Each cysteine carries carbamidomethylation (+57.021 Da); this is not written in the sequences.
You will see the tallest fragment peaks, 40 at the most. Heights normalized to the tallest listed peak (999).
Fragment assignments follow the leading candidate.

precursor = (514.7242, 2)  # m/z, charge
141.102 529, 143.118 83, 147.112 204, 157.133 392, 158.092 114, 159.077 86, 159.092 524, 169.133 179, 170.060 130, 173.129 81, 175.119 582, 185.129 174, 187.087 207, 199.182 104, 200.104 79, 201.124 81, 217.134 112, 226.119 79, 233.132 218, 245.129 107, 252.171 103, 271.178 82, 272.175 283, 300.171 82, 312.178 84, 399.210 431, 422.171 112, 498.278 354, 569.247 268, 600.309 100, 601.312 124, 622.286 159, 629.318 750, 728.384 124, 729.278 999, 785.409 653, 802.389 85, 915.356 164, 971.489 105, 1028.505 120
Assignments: {"y1": 175.12, "y4": 569.25, "y5": 729.28, "y6": 915.36, "b2": 300.17, "y1-NH3": 158.09, "a2": 272.18, "imm. W": 159.09}
Top candidate: LWCSCFR 0.98
Mods: only the fixed ones | Formula: C45H65N13O11S2 | Explained intensity: 33% | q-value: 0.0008

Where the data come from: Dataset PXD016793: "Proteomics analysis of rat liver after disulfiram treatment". Material from Rattus norvegicus was analysed. The digest was prepared with trypsin. Spectra from Q Exactive, fragmentation method HCD.